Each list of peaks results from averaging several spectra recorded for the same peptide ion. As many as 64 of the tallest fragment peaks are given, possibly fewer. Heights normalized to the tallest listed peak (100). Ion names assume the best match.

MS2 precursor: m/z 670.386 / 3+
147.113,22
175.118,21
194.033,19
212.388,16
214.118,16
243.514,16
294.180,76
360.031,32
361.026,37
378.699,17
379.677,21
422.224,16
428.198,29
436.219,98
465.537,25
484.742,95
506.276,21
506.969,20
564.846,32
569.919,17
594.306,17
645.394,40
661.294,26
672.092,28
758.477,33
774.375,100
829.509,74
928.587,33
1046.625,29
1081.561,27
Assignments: 147.113 [y1+] | 645.394 [y6+] | 758.477 [y7+] | 829.509 [y8+] | 928.587 [y9+] | 661.294 [b5+] | 774.375 [b6+] | 436.219 [b7++] | 484.742 [b8++] | 1081.561 [b9+] | 214.118 [int NV]
Assignment: YPREDLPPLVALTANVLK
Certainty: very high
Formula: C93H153N23O26 | Theoretical neutral mass: 2008.1357 Da | Intensity explained: 54% | Species: Escherichia coli

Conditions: The sample was sourced from Escherichia coli. Fragmentation = HCD.